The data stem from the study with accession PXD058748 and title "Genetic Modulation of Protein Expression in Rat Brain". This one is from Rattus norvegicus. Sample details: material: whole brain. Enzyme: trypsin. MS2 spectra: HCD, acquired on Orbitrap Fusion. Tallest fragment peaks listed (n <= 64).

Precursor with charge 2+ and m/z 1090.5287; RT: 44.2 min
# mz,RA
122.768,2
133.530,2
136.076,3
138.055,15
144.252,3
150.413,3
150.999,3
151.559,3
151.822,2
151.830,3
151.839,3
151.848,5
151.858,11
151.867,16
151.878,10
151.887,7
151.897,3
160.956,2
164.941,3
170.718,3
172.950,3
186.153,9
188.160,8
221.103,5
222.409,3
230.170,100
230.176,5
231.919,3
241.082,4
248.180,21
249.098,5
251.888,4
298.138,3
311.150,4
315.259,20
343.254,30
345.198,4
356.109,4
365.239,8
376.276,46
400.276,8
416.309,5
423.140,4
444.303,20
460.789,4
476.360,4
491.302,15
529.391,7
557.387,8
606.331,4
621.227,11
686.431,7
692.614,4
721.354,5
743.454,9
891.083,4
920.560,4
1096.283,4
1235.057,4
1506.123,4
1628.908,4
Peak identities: 230.170 (whole tag), 315.259 (a(1)), 343.254 (b(1)), 376.276 (y(1)), 416.309 (a(2)), 444.303 (b(2)), 491.302 (y(2)), 529.391 (a(3)), 557.387 (b(3)), 606.331 (y(3)), 686.431 (b(4)), 721.354 (y(4)), 743.454 (b(5))
Proposed peptides:
1. (tmt)-LTLEGLEEDDDDDDK(tmt) (confident)
Calculated monoisotopic mass: 2179.0422 Da; Mass error: +0.3 ppm; Matched intensity: 52%; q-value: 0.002; Order not shown by the fragments: L6-D11